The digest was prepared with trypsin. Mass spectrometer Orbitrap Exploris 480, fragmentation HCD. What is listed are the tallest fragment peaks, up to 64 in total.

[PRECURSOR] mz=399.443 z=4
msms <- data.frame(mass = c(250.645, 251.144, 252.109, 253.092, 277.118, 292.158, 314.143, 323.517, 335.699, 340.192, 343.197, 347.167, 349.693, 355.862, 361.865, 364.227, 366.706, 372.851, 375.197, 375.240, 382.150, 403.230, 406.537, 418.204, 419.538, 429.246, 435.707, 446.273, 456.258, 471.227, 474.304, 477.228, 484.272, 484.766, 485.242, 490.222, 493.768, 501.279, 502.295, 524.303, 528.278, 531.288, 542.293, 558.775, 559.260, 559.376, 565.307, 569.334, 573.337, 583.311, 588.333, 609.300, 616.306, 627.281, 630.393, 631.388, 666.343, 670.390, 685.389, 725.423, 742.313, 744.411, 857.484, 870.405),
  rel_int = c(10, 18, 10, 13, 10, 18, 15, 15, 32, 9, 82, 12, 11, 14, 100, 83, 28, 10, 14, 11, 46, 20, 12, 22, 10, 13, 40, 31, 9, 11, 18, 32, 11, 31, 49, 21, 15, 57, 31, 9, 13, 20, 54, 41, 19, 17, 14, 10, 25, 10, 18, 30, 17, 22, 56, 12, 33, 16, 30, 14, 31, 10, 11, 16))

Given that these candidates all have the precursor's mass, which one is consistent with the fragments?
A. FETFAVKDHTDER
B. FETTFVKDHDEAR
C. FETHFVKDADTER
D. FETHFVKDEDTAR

Option B.

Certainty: 99%
Peak identities:
internal VKD: 343.197
y8++: 485.242
y9++: 558.775
y7++: 435.707
y6: 742.313
y10++: 609.300
y5: 627.281
y4: 490.222
y7: 870.405
y5++: 314.143
y3: 375.197
y10+++: 406.537
internal FVK: 375.240
y9+++: 372.851
b2: 277.118
Looks chimeric with: NKDGIPAVVER/3 at m/z 399.89, with y3 403.230, y4 502.295, b5 528.278, y5 573.337, y6 670.390